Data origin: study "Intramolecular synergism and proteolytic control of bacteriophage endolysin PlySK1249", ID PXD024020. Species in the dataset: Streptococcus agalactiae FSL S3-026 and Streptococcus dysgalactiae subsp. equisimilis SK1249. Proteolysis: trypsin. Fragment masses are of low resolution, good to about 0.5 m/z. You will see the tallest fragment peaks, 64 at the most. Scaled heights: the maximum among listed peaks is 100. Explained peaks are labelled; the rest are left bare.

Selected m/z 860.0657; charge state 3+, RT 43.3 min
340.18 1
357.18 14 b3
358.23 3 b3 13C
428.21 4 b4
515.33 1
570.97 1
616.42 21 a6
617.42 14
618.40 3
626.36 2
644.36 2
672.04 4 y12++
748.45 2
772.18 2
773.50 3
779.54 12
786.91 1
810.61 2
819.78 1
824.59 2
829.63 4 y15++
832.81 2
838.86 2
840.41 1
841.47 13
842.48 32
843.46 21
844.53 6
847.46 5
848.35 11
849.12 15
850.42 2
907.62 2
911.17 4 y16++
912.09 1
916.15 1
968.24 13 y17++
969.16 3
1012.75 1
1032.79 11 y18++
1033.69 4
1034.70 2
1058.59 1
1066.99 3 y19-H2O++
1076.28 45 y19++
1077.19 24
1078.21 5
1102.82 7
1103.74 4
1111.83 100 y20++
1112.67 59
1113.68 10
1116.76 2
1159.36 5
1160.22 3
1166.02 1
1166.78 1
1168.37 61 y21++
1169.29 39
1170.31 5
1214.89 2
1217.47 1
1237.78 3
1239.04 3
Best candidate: NEIASENYDEASDKYTSTTALQK [confident]
PTMs: none
Elemental formula: C108H168N28O45
Calculated mass: 2577.1718 Da
Precursor error: +1.3 ppm
Intensity explained: 45%
Bond coverage: 8 of 22
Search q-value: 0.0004
Protein's organism: Streptococcus agalactiae
Order not fixed by the main ion series: N1-E2, D9-A11, S12-K23